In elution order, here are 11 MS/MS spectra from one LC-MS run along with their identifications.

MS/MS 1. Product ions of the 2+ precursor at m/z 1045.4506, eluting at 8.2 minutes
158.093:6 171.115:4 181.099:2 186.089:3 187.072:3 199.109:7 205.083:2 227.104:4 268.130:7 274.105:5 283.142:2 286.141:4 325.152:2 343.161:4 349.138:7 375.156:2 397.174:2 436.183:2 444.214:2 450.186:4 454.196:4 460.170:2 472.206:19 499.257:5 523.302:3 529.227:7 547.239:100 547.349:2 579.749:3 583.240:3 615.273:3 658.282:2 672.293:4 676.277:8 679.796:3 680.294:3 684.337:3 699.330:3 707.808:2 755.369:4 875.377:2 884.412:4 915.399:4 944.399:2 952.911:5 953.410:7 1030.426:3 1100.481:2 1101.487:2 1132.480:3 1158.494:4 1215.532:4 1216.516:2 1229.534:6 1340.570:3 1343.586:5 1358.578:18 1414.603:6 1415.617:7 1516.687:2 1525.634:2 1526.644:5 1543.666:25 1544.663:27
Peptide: NAPESGKAETDDGAAEPTSGEG (0.99)
Mods: none | Bonds covered: 13 of 21 | Precursor neutral mass: 2088.887 Da
Peak assignments:
158.093 6 a2
171.115 4 int(PT-CO)
181.099 2 int(PT-H2O)
186.089 3 b2
187.072 3 y2-H2O
199.109 7 int(PT)
205.083 2 y2
227.104 4 int(PE)
268.130 7 int(PTS-H2O)
274.105 5 int(ESG)
283.142 2 b3
286.141 4 int(PTS)
325.152 2 none
343.161 4 int(PTSG)
349.138 7 y4
375.156 2 int(TSGE)
397.174 2 none
436.183 2 none
444.214 2 none
450.186 4 y5
454.196 4 none
460.170 2 none
472.206 19 int(PTSGE)
499.257 5 int(PESGK)
523.302 3 none
529.227 7 y6-H2O
547.239 100 y6
547.349 2 none
579.749 3 none
583.240 3 none
615.273 3 none
658.282 2 y7-H2O
672.293 4 b14 2+
676.277 8 y7
679.796 3 none
680.294 3 none
684.337 3 b7
699.330 3 none
707.808 2 b15 2+
755.369 4 b8
875.377 2 y10
884.412 4 b9
915.399 4 none
944.399 2 y20-NH3 2+
952.911 5 y20 2+
953.410 7 y20 2+ isotope
1030.426 3 none
1100.481 2 b11
1101.487 2 b11 isotope
1132.480 3 none
1158.494 4 none
1215.532 4 b12
1216.516 2 none
1229.534 6 none
1340.570 3 none
1343.586 5 b14
1358.578 18 none
1414.603 6 b15
1415.617 7 b15 isotope
1516.687 2 none
1525.634 2 b16-H2O
1526.644 5 b16-NH3
1543.666 25 b16
1544.663 27 b16 isotope

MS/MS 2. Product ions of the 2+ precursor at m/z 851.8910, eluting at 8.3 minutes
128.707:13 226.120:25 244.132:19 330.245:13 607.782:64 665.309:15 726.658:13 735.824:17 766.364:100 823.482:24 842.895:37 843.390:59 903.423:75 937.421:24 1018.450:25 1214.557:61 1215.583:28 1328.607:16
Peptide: GSVMNPVDHPHGGGEGR (0.90)
Mods: none | Bonds covered: 6 of 16 | Precursor neutral mass: 1701.767 Da
Peak assignments:
128.707 13 none
226.120 25 b3-H2O
244.132 19 b3
330.245 13 none
607.782 64 y12 2+
665.309 15 none
726.658 13 none
735.824 17 none
766.364 100 y8
823.482 24 none
842.895 37 prec-H2O 2+
843.390 59 prec-NH3 2+
903.423 75 y9
937.421 24 b9
1018.450 25 y10
1214.557 61 y12
1215.583 28 none
1328.607 16 y13

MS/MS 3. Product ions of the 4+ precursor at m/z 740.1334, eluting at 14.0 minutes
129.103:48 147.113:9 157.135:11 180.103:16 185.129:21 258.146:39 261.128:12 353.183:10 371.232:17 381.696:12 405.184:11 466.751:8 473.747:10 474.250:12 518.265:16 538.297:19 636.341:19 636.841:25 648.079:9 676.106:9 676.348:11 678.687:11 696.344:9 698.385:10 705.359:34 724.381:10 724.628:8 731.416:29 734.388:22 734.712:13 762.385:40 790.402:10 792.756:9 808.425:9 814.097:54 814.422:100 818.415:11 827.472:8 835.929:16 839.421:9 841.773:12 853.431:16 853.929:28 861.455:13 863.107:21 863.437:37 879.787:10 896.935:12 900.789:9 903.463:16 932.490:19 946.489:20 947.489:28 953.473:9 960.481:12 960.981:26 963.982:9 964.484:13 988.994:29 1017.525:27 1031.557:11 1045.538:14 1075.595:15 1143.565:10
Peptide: SGIIM(+15.99)PDTAKEKPQEGEVVAVGPGKM(+15.99)EK (0.90)
Mods: oxidation on M5 and oxidation on M26 | Bonds covered: 11 of 27 | Precursor neutral mass: 2956.504 Da
Peak assignments:
129.103 48 y1-H2O
147.113 9 y1
157.135 11 none
180.103 16 none
185.129 21 none
258.146 39 b3
261.128 12 none
353.183 10 y6 2+
371.232 17 b4
381.696 12 y7 2+
405.184 11 y3-H2O
466.751 8 y9 2+
473.747 10 none
474.250 12 none
518.265 16 b5
538.297 19 none
636.341 19 none
636.841 25 none
648.079 9 none
676.106 9 none
676.348 11 none
678.687 11 none
696.344 9 none
698.385 10 y7-CH4SO
705.359 34 y6
724.381 10 none
724.628 8 none
731.416 29 none
734.388 22 none
734.712 13 none
762.385 40 y7
790.402 10 none
792.756 9 none
808.425 9 none
814.097 54 y23 3+
814.422 100 none
818.415 11 none
827.472 8 none
835.929 16 y16 2+
839.421 9 none
841.773 12 none
853.431 16 none
853.929 28 none
861.455 13 y8
863.107 21 y24 3+
863.437 37 y24 3+ isotope
879.787 10 none
896.935 12 none
900.789 9 y25 3+
903.463 16 none
932.490 19 y9
946.489 20 none
947.489 28 none
953.473 9 none
960.481 12 none
960.981 26 none
963.982 9 b18 2+
964.484 13 y18 2+
988.994 29 none
1017.525 27 none
1031.557 11 y10
1045.538 14 none
1075.595 15 none
1143.565 10 none

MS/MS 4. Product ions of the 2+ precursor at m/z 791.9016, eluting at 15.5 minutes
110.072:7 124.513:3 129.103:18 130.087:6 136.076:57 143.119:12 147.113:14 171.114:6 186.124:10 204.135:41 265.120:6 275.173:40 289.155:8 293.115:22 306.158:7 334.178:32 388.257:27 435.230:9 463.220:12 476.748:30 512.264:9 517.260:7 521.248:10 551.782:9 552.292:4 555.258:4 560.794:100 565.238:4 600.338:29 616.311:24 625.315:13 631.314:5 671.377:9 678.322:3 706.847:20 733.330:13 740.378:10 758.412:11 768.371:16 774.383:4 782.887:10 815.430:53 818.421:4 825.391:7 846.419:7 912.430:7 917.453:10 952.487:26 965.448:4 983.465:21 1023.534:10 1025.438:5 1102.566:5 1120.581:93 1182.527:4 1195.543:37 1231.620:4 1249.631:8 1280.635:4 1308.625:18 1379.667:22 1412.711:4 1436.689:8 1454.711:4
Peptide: GLYEPAHGSAPDIAGK (0.99)
Mods: none | Bonds covered: 13 of 15 | Precursor neutral mass: 1581.789 Da
Peak assignments:
110.072 7 Imm-H
124.513 3 none
129.103 18 y1-H2O
130.087 6 y1-NH3
136.076 57 Imm-Y
143.119 12 a2
147.113 14 y1
171.114 6 b2
186.124 10 y2-H2O
204.135 41 y2
265.120 6 int(YE-CO)
275.173 40 y3
289.155 8 none
293.115 22 int(YE)
306.158 7 int(PAH)
334.178 32 b3
388.257 27 y4
435.230 9 a4
463.220 12 b4
476.748 30 y10 2+
512.264 9 y11 2+
517.260 7 none
521.248 10 int(PAHGSA)
551.782 9 none
552.292 4 none
555.258 4 none
560.794 100 y12 2+
565.238 4 none
600.338 29 y6
616.311 24 y13-H2O 2+
625.315 13 y13 2+
631.314 5 b6
671.377 9 y7
678.322 3 none
706.847 20 y14 2+
733.330 13 none
740.378 10 a7
758.412 11 y8
768.371 16 b7
774.383 4 none
782.887 10 none
815.430 53 y9
818.421 4 none
825.391 7 b8
846.419 7 none
912.430 7 b9
917.453 10 none
952.487 26 y10
965.448 4 b10-H2O
983.465 21 b10
1023.534 10 y11
1025.438 5 none
1102.566 5 y12-H2O
1120.581 93 y12
1182.527 4 none
1195.543 37 b12
1231.620 4 y13-H2O
1249.631 8 y13
1280.635 4 a13
1308.625 18 b13
1379.667 22 b14
1412.711 4 none
1436.689 8 b15
1454.711 4 none

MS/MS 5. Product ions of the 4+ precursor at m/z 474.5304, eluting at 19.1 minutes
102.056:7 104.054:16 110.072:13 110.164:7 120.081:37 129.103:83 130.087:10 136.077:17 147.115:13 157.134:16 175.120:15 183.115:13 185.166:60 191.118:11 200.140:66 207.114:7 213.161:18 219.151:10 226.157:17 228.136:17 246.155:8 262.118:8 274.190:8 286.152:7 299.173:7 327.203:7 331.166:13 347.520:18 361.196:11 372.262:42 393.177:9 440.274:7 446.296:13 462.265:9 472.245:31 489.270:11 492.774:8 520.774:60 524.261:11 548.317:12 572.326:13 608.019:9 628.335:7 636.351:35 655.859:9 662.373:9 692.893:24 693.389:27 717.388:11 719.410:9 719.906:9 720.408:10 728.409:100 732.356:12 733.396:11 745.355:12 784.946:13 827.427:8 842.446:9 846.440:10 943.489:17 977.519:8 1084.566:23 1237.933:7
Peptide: LVNIAIEAYKHRDPKK (0.90)
Mods: none | Bonds covered: 7 of 15 | Precursor neutral mass: 1894.092 Da
Peak assignments:
102.056 7 Imm-E
104.054 16 none
110.072 13 Imm-H
110.164 7 none
120.081 37 none
129.103 83 y1-H2O
130.087 10 y1-NH3
136.077 17 Imm-Y
147.115 13 y1
157.134 16 none
175.120 15 none
183.115 13 none
185.166 60 a2
191.118 11 none
200.140 66 none
207.114 7 none
213.161 18 b2
219.151 10 none
226.157 17 none
228.136 17 none
246.155 8 none
262.118 8 none
274.190 8 none
286.152 7 none
299.173 7 int(NIA)
327.203 7 b3
331.166 13 none
347.520 18 none
361.196 11 none
372.262 42 y3
393.177 9 none
440.274 7 none
446.296 13 none
462.265 9 y11 3+
472.245 31 none
489.270 11 none
492.774 8 none
520.774 60 none
524.261 11 none
548.317 12 none
572.326 13 none
608.019 9 none
628.335 7 none
636.351 35 y10 2+
655.859 9 none
662.373 9 none
692.893 24 y11 2+
693.389 27 y11 2+ isotope
717.388 11 none
719.410 9 y12-H2O 2+
719.906 9 y12-NH3 2+
720.408 10 y12-NH3 2+ isotope
728.409 100 y12 2+
732.356 12 none
733.396 11 none
745.355 12 none
784.946 13 y13 2+
827.427 8 none
842.446 9 none
846.440 10 none
943.489 17 none
977.519 8 none
1084.566 23 none
1237.933 7 none
Probable co-eluting peptide: MALKDADLPPEGLDKER [z=4] - 175.120 -> y1, 717.388 -> y6, 745.355 -> b7, 846.440 -> y7, 943.489 -> y8

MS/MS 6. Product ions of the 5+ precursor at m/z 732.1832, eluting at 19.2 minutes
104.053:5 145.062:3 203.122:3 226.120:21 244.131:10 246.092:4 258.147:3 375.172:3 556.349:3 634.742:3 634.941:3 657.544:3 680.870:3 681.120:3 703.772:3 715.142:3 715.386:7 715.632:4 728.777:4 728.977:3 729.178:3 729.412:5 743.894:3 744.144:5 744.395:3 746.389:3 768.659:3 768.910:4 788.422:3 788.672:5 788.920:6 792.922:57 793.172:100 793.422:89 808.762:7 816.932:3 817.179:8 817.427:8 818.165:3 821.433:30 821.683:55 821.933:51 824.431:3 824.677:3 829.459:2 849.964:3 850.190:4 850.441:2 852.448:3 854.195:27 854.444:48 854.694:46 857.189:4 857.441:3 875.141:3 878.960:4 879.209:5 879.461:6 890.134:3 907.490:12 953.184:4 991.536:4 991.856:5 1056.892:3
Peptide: GSVMNPVDHPHGGGEGRNPIGRNPVTPWGKPALGAK (0.90)
Mods: none | Bonds covered: 11 of 35 | Precursor neutral mass: 3655.880 Da
Peak assignments:
104.053 5 Imm-M
145.062 3 b2
203.122 3 none
226.120 21 b3-H2O
244.131 10 b3
246.092 4 none
258.147 3 y3-NH3
375.172 3 b4
556.349 3 y6
634.742 3 none
634.941 3 none
657.544 3 none
680.870 3 none
681.120 3 none
703.772 3 none
715.142 3 none
715.386 7 none
715.632 4 none
728.777 4 prec-NH3 5+
728.977 3 prec-NH3 5+ isotope
729.178 3 prec-NH3 5+ 2nd isotope
729.412 5 y21 3+
743.894 3 none
744.144 5 none
744.395 3 none
746.389 3 none
768.659 3 none
768.910 4 none
788.422 3 none
788.672 5 none
788.920 6 none
792.922 57 none
793.172 100 none
793.422 89 none
808.762 7 none
816.932 3 none
817.179 8 none
817.427 8 none
818.165 3 none
821.433 30 none
821.683 55 none
821.933 51 none
824.431 3 none
824.677 3 none
829.459 2 y25 3+
849.964 3 none
850.190 4 none
850.441 2 none
852.448 3 none
854.195 27 none
854.444 48 none
854.694 46 none
857.189 4 none
857.441 3 none
875.141 3 y26 3+
878.960 4 none
879.209 5 none
879.461 6 none
890.134 3 none
907.490 12 y27 3+
953.184 4 y28 3+
991.536 4 y29 3+
991.856 5 none
1056.892 3 y31 3+

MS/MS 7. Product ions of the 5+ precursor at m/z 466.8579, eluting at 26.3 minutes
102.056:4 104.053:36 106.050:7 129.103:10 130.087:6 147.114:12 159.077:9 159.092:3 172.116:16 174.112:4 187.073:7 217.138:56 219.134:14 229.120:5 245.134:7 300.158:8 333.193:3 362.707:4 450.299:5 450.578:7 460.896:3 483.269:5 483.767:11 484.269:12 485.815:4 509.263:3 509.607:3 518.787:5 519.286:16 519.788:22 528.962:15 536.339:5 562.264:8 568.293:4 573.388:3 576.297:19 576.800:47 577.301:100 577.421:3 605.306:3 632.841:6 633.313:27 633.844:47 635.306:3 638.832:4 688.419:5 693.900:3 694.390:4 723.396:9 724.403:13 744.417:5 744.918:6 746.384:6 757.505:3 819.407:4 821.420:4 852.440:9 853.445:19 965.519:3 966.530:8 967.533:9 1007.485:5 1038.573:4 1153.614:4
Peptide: RFEEALPTDAETAAAALKKAAR (0.90)
Mods: none | Bonds covered: 10 of 21 | Precursor neutral mass: 2329.253 Da
Peak assignments:
102.056 4 Imm-E
104.053 36 none
106.050 7 none
129.103 10 none
130.087 6 none
147.114 12 none
159.077 9 none
159.092 3 none
172.116 16 none
174.112 4 none
187.073 7 none
217.138 56 none
219.134 14 none
229.120 5 none
245.134 7 none
300.158 8 none
333.193 3 none
362.707 4 none
450.299 5 y9 2+
450.578 7 none
460.896 3 none
483.269 5 none
483.767 11 none
484.269 12 none
485.815 4 y10 2+
509.263 3 none
509.607 3 none
518.787 5 none
519.286 16 none
519.788 22 none
528.962 15 y16 3+
536.339 5 y11 2+
562.264 8 b4
568.293 4 none
573.388 3 y5
576.297 19 none
576.800 47 none
577.301 100 none
577.421 3 none
605.306 3 a5
632.841 6 none
633.313 27 b5
633.844 47 none
635.306 3 none
638.832 4 none
688.419 5 none
693.900 3 y14 2+
694.390 4 none
723.396 9 none
724.403 13 none
744.417 5 y15 2+
744.918 6 y15 2+ isotope
746.384 6 b6
757.505 3 y7
819.407 4 none
821.420 4 none
852.440 9 none
853.445 19 none
965.519 3 none
966.530 8 none
967.533 9 none
1007.485 5 none
1038.573 4 none
1153.614 4 none

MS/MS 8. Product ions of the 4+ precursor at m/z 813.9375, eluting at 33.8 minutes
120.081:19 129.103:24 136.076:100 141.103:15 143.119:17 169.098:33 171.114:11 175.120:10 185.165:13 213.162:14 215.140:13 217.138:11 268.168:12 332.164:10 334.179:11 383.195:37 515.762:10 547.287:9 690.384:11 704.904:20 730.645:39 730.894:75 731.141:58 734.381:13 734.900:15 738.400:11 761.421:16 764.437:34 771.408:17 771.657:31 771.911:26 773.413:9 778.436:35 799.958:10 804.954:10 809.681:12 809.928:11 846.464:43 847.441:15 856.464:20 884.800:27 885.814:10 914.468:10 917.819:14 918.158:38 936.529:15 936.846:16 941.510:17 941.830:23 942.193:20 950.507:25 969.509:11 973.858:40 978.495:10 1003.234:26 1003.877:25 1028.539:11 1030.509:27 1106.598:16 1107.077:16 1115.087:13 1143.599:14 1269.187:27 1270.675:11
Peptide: GIYPAVDPLDSTSRILSPQVLGAEHYQVAR (0.90)
Mods: none | Bonds covered: 11 of 29 | Precursor neutral mass: 3251.721 Da
Peak assignments:
120.081 19 none
129.103 24 none
136.076 100 Imm-Y
141.103 15 none
143.119 17 a2
169.098 33 none
171.114 11 b2
175.120 10 y1
185.165 13 none
213.162 14 none
215.140 13 none
217.138 11 none
268.168 12 int(PAV)
332.164 10 int(YPA)
334.179 11 b3
383.195 37 int(PAVD)
515.762 10 y9 2+
547.287 9 none
690.384 11 none
704.904 20 none
730.645 39 y27 4+
730.894 75 y27 4+ isotope
731.141 58 y27 4+ 2nd isotope
734.381 13 none
734.900 15 none
738.400 11 none
761.421 16 none
764.437 34 none
771.408 17 y28 4+
771.657 31 y28 4+ isotope
771.911 26 y28 4+ 2nd isotope
773.413 9 y6
778.436 35 none
799.958 10 none
804.954 10 none
809.681 12 prec-NH3 4+
809.928 11 prec-NH3 4+ isotope
846.464 43 y23 3+
847.441 15 none
856.464 20 none
884.800 27 y24 3+
885.814 10 none
914.468 10 none
917.819 14 y25 3+
918.158 38 y25 3+ isotope
936.529 15 none
936.846 16 none
941.510 17 y26 3+
941.830 23 none
942.193 20 none
950.507 25 none
969.509 11 none
973.858 40 y27 3+
978.495 10 none
1003.234 26 none
1003.877 25 none
1028.539 11 none
1030.509 27 y9
1106.598 16 y20 2+
1107.077 16 none
1115.087 13 none
1143.599 14 y10
1269.187 27 y23 2+
1270.675 11 none

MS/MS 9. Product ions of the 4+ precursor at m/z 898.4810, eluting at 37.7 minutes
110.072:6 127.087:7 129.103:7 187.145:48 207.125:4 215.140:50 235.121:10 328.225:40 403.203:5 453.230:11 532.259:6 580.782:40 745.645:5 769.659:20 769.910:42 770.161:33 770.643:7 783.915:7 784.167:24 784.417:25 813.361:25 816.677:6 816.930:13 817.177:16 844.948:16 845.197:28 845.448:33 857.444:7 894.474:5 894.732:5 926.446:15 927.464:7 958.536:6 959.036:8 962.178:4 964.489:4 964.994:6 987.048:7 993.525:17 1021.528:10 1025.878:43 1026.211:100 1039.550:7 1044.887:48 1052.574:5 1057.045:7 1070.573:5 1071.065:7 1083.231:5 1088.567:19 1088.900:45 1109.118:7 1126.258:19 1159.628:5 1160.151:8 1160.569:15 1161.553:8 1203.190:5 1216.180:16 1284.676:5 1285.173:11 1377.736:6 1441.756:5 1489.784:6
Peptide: TILMGPPGAGKGTQAAVLVDRFHIPHISTGDMFR (0.90)
Mods: none | Bonds covered: 15 of 33 | Precursor neutral mass: 3589.895 Da
Peak assignments:
110.072 6 Imm-H
127.087 7 none
129.103 7 none
187.145 48 a2
207.125 4 int(PH-CO)
215.140 50 b2
235.121 10 int(PH)
328.225 40 b3
403.203 5 none
453.230 11 y3
532.259 6 y9 2+
580.782 40 y10 2+
745.645 5 none
769.659 20 none
769.910 42 none
770.161 33 none
770.643 7 none
783.915 7 none
784.167 24 none
784.417 25 none
813.361 25 y7
816.677 6 y31 4+
816.930 13 y31 4+ isotope
817.177 16 y31 4+ 2nd isotope
844.948 16 y32 4+
845.197 28 y32 4+ isotope
845.448 33 y32 4+ 2nd isotope
857.444 7 y14 2+
894.474 5 none
894.732 5 none
926.446 15 y8
927.464 7 none
958.536 6 none
959.036 8 none
962.178 4 none
964.489 4 y16 2+
964.994 6 y16 2+ isotope
987.048 7 none
993.525 17 y28 3+
1021.528 10 none
1025.878 43 y29 3+
1026.211 100 y29 3+ isotope
1039.550 7 none
1044.887 48 y30 3+
1052.574 5 none
1057.045 7 none
1070.573 5 y18 2+
1071.065 7 none
1083.231 5 none
1088.567 19 y31 3+
1088.900 45 y31 3+ isotope
1109.118 7 none
1126.258 19 y32 3+
1159.628 5 b23 2+
1160.151 8 none
1160.569 15 y10
1161.553 8 none
1203.190 5 none
1216.180 16 b24 2+
1284.676 5 y23 2+
1285.173 11 y23 2+ isotope
1377.736 6 none
1441.756 5 none
1489.784 6 y28 2+

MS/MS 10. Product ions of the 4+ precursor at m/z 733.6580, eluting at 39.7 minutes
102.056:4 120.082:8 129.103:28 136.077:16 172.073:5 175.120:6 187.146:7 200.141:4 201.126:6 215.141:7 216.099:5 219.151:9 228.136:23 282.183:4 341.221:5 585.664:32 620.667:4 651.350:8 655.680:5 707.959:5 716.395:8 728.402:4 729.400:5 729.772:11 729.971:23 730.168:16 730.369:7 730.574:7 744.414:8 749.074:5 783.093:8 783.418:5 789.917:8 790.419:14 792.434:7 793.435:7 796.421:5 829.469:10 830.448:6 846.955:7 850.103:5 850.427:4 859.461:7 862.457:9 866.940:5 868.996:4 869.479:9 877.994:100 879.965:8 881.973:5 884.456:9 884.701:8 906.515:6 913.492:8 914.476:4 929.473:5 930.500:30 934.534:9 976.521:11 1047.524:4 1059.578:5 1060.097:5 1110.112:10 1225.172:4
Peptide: LTNGVEVTSYIPGIGHNLQEHSVVLVR (0.90)
Mods: none | Bonds covered: 8 of 26 | Precursor neutral mass: 2930.603 Da
Peak assignments:
102.056 4 Imm-E
120.082 8 none
129.103 28 none
136.077 16 Imm-Y
172.073 5 none
175.120 6 y1
187.146 7 a2
200.141 4 none
201.126 6 none
215.141 7 b2
216.099 5 none
219.151 9 none
228.136 23 int(GIG)
282.183 4 none
341.221 5 none
585.664 32 y16 3+
620.667 4 none
651.350 8 none
655.680 5 none
707.959 5 none
716.395 8 none
728.402 4 none
729.400 5 prec-NH3 4+
729.772 11 none
729.971 23 none
730.168 16 none
730.369 7 none
730.574 7 none
744.414 8 y13 2+
749.074 5 none
783.093 8 none
783.418 5 none
789.917 8 none
790.419 14 none
792.434 7 y14-NH3 2+
793.435 7 none
796.421 5 b8-H2O
829.469 10 y15 2+
830.448 6 none
846.955 7 none
850.103 5 none
850.427 4 none
859.461 7 none
862.457 9 none
866.940 5 none
868.996 4 y16-H2O 2+
869.479 9 y16-NH3 2+
877.994 100 y16 2+
879.965 8 none
881.973 5 none
884.456 9 none
884.701 8 none
906.515 6 none
913.492 8 none
914.476 4 none
929.473 5 none
930.500 30 none
934.534 9 y17 2+
976.521 11 none
1047.524 4 none
1059.578 5 y19 2+
1060.097 5 none
1110.112 10 y20 2+
1225.172 4 none

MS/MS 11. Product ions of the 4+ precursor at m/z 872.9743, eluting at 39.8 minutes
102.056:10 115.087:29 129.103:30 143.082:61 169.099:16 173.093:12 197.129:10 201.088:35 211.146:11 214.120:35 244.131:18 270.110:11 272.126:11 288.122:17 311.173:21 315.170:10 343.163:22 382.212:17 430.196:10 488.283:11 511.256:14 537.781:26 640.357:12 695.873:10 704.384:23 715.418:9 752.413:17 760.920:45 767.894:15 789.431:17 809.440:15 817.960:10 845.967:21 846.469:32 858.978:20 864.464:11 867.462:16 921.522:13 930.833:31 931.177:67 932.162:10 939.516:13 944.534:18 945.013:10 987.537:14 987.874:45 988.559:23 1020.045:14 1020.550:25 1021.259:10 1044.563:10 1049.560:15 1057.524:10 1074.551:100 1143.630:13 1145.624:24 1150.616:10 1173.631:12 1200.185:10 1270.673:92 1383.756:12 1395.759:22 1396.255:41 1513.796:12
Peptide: AAAESVGLPLYQHLGGVNAKELPVPMMNILNGGK (0.90)
Mods: none | Bonds covered: 14 of 33 | Precursor neutral mass: 3487.868 Da
Peak assignments:
102.056 10 Imm-E
115.087 29 a2
129.103 30 y1-H2O
143.082 61 b2
169.099 16 none
173.093 12 int(AE-CO)
197.129 10 int(PV)
201.088 35 int(AE)
211.146 11 int(LP)
214.120 35 b3
244.131 18 y3-NH3
270.110 11 int(AES-H2O)
272.126 11 int(AAE)
288.122 17 int(AES)
311.173 21 none
315.170 10 a4
343.163 22 b4
382.212 17 none
430.196 10 b5
488.283 11 y5
511.256 14 b6-H2O
537.781 26 y10 2+
640.357 12 none
695.873 10 none
704.384 23 none
715.418 9 y7
752.413 17 int(PLYQHL)
760.920 45 none
767.894 15 none
789.431 17 none
809.440 15 none
817.960 10 none
845.967 21 none
846.469 32 y8
858.978 20 none
864.464 11 none
867.462 16 none
921.522 13 none
930.833 31 y26 3+
931.177 67 none
932.162 10 none
939.516 13 none
944.534 18 none
945.013 10 none
987.537 14 y28 3+
987.874 45 y28 3+ isotope
988.559 23 none
1020.045 14 y20 2+
1020.550 25 y29 3+
1021.259 10 none
1044.563 10 b21-H2O 2+
1049.560 15 y30 3+
1057.524 10 y10-NH3
1074.551 100 y10
1143.630 13 none
1145.624 24 none
1150.616 10 none
1173.631 12 y11
1200.185 10 none
1270.673 92 y12
1383.756 12 y13
1395.759 22 y26 2+
1396.255 41 y26 2+ isotope
1513.796 12 none

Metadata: organism=Acididesulfobacillus acetoxydans. The sample: strain: DSM 29876; material: cells; medium: anoxic basal medium with glycerol and yeast extract; time: mid-exponential phase; treatment: sulfate as electron acceptor (20 mM sulfate). Cleaved with trypsin. Tandem mass spectra were obtained on Orbitrap Exploris 480 by means of HCD fragmentation.